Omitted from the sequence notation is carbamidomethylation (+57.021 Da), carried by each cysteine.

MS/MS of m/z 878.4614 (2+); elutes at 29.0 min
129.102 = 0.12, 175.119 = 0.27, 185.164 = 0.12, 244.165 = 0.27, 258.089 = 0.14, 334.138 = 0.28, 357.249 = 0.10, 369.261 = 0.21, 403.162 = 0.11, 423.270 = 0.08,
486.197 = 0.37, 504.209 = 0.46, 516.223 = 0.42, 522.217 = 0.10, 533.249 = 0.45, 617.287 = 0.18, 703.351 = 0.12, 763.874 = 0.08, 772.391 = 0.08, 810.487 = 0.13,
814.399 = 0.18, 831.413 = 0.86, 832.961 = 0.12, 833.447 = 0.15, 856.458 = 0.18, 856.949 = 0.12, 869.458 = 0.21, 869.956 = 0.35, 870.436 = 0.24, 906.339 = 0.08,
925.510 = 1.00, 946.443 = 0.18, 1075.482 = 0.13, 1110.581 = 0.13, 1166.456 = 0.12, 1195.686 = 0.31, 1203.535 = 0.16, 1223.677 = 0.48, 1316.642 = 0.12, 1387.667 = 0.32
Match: VLRALQEDQGLPCTR [near certain, 99%]
Elemental formula: C73H126N24O24S | Calculated mass: 1754.9098 Da | Precursor mass error: -0.9 ppm | Bond coverage: 11 of 14 | Neutral mass: 1754.908 Da | Order taken from the database: V1-L2, P12-T14
Fragment assignments:
mz,ion
175.119,y1
185.164,a2
258.089,int. PC
369.261,b3
423.270,b4-NH3
516.223,y4-NH3
533.249,y4
703.351,y6
763.874,y13-NH3²⁺
772.391,y13²⁺
810.487,b7
814.399,y7-NH3
831.413,y7
869.458,parent-H2O²⁺
869.956,parent-NH3²⁺
925.510,b8
946.443,y8
1075.482,y9
1110.581,b10
1195.686,a11
1203.535,y10
1223.677,b11
1316.642,y11
1387.667,y12

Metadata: The sample: run type: standard. The experiment used HCD for fragmentation. Material: synthetic peptides.